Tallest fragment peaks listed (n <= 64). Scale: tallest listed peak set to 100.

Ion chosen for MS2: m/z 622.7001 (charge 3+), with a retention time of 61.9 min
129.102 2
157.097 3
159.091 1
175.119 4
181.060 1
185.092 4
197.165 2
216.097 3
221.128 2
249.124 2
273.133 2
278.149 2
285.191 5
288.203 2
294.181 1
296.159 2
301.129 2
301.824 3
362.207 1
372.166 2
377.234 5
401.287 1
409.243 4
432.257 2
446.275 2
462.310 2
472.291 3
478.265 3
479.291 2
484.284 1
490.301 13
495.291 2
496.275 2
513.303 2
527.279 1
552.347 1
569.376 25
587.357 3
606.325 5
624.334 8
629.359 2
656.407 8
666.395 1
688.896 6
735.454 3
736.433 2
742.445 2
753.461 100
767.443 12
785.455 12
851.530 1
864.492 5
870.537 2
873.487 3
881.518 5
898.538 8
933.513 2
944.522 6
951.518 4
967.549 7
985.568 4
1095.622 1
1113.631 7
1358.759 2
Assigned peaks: {"PS-CO internal": 157.10, "y1": 175.12, "PS internal": 185.09, "SQ internal": 216.10, "TF-CO internal": 221.13, "TF internal": 249.12, "PPT-H2O internal": 278.15, "y5++": 285.19, "y2": 288.20, "b5++": 294.18, "PPT internal": 296.16, "TFL internal": 362.21, "y7++": 377.23, "y3": 401.29, "LPPT internal": 409.24, "y8-H2O++": 432.26, "a4": 462.31, "b4-H2O": 472.29, "b9-H2O++": 484.28, "b4": 490.30, "PPTLS internal": 496.28, "PTLSQ internal": 527.28, "y5-NH3": 552.35, "y5": 569.38, "b5": 587.36, "PPTLSQ internal": 624.33, "y6": 656.41, "b6-H2O": 666.40, "y13++": 688.90, "y7-H2O": 735.45, "y7-NH3": 736.43, "y7": 753.46, "b7-H2O": 767.44, "b7": 785.46, "y8-NH3": 864.49, "a8": 870.54, "y8": 881.52, "b8": 898.54, "y9-NH3": 951.52, "b9": 985.57, "b10-H2O": 1095.62, "b10": 1113.63}
Candidates, best first: {"KTFLPPTLSQPSPALLR": "99%"}
Mods: none; Chemical formula: C87H144N22O23; Calculated monoisotopic mass: 1865.0775 Da; Matched intensity: 84%; Cleavages seen: 11 of 16; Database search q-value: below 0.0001; Protein: phosphoserine transaminase (SMACR_04494, A0A8S9A163)

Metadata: Sampled organism(s): Sordaria macrospora. For digestion, trypsin was used.